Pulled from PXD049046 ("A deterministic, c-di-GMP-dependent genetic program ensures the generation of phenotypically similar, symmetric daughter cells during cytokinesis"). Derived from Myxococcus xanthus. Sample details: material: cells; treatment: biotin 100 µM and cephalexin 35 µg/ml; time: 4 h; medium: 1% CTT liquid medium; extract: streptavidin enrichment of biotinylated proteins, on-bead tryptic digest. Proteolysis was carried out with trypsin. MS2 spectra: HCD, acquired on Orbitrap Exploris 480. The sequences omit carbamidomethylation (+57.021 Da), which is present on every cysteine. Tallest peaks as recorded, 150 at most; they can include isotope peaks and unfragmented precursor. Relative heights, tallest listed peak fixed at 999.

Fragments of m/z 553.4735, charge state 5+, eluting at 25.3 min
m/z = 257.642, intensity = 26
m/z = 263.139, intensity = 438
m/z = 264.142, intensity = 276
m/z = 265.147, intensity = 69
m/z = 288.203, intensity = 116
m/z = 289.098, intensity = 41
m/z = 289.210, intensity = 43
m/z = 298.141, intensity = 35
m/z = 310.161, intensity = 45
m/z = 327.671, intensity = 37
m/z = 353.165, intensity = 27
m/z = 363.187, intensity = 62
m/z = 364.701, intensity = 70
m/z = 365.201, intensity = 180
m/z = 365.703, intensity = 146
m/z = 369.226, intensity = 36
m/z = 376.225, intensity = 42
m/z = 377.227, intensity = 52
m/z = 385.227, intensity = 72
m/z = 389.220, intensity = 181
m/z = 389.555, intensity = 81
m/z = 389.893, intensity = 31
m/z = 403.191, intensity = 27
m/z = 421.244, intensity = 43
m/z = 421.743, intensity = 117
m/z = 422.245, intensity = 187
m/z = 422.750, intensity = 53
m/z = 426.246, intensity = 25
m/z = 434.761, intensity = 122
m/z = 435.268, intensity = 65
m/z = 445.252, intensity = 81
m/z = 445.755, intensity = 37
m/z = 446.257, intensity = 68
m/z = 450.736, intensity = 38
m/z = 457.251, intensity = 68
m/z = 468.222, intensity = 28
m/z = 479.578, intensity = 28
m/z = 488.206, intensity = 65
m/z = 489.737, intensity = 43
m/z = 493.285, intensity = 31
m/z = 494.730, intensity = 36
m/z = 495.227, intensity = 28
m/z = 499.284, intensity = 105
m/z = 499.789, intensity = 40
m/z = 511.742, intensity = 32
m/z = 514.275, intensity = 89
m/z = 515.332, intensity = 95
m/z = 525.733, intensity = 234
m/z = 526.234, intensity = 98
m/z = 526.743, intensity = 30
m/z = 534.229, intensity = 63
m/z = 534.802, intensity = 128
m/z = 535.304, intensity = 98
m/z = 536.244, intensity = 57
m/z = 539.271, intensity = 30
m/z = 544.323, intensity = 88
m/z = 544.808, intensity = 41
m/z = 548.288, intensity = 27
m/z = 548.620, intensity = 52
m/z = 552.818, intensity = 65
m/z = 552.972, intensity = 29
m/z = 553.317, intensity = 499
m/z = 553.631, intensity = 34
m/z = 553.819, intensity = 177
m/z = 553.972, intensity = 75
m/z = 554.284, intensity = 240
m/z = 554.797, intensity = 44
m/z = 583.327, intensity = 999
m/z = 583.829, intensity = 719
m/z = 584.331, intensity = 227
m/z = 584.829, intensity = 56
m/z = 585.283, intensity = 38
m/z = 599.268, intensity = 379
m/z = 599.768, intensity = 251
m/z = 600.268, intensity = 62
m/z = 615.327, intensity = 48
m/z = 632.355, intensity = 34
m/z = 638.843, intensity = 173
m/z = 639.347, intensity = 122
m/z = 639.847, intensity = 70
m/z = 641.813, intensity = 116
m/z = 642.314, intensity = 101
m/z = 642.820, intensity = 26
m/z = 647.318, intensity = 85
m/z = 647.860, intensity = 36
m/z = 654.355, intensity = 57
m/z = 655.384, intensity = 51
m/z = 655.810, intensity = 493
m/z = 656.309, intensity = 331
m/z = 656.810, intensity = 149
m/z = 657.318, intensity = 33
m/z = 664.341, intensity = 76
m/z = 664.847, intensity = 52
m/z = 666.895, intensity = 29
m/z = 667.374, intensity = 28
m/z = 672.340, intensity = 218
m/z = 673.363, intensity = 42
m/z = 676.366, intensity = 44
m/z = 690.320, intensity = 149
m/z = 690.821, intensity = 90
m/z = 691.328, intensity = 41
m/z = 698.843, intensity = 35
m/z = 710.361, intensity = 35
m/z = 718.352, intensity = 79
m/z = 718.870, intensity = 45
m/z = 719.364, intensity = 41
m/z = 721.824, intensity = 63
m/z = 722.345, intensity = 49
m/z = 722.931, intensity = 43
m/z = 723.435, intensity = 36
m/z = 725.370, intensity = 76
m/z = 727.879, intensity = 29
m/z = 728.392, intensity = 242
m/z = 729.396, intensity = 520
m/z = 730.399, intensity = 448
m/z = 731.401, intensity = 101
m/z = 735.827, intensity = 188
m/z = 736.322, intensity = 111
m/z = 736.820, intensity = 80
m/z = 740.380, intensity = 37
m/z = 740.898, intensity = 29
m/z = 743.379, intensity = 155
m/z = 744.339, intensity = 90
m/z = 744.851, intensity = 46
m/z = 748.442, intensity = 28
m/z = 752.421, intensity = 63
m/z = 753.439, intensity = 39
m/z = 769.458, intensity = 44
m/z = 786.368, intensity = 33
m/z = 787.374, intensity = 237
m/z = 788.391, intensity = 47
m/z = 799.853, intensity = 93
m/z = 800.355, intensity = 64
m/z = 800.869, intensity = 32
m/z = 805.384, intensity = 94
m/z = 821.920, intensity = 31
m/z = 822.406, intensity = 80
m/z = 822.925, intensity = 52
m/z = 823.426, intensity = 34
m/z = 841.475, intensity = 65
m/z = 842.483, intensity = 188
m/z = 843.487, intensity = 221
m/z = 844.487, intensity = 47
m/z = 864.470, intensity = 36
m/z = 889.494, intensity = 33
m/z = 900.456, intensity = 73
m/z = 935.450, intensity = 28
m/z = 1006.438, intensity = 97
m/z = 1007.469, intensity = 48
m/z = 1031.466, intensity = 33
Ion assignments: 369.226 y3; 385.227 y6^2; 434.761 y7^2; 499.284 y8^2; 534.802 y9^2; 583.327 y10^2; 389.220 y10^3; 488.206 b4; 525.733 b8^2; 599.268 b9^2; 655.810 b10^2; 735.827 b11^2; 799.853 b12^2; 752.421 y6-17; 426.246 y7-17^2; 638.843 y11-17^2; 298.141 internal-PAE; 389.555 y10^3 isotope; 389.893 y10^3 2nd isotope; 499.789 y8^2 isotope; 526.234 b8^2 isotope; 535.304 y9^2 isotope; 583.829 y10^2 isotope; 584.331 y10^2 2nd isotope; 584.829 y10^2 3rd isotope; 599.768 b9^2 isotope; 600.268 b9^2 2nd isotope; 639.347 y11-17^2 isotope; 639.847 y11-17^2 2nd isotope; 656.309 b10^2 isotope; 656.810 b10^2 2nd isotope; 657.318 b10^2 3rd isotope; 736.322 b11^2 isotope; 736.820 b11^2 2nd isotope; 800.355 b12^2 isotope
Peptide candidates:
1. SREDYRNEFLCQPAEVPFRPPR (very high)
Mods: only the fixed ones; Elemental formula: C121H183N37O36S; Calculated mass: 2762.3347 Da; Precursor error: -1.3 ppm; Cleavages seen: 11 of 21; Taxon: Myxococcus xanthus; Residues whose order the peaks leave open: S1-D4, Y5-E8, P17-R19, P20-R22